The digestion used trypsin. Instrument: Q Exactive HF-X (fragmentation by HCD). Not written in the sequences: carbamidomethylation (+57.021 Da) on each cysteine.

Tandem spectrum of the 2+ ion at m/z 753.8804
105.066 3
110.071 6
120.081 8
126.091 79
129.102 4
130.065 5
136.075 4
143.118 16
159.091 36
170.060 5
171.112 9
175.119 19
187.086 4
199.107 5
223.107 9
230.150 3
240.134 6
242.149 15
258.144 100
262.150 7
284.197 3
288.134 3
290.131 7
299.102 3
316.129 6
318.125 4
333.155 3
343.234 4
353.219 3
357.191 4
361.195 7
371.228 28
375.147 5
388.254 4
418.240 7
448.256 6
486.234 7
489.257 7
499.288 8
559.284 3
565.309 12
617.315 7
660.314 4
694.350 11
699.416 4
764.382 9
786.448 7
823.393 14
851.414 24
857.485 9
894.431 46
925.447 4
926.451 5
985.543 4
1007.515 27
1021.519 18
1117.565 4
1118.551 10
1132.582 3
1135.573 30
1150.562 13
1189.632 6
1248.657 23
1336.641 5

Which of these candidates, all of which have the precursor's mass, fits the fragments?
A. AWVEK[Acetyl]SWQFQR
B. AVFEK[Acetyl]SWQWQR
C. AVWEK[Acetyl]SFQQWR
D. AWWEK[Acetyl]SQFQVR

Option C, AVWEK[Acetyl]SFQQWR.

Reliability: very high
Ion assignments:
imm(F): 120.081
imm(K(ac)-NH3): 126.091
a2: 143.118
imm(W): 159.091
b2: 171.112
y1: 175.119
b3: 357.191
y2: 361.195
b4: 486.234
y3: 489.257
y4: 617.315
y9-NH3^2: 660.314
y5: 764.382
y6: 851.414
y7: 1021.519
y8: 1150.562
y9: 1336.641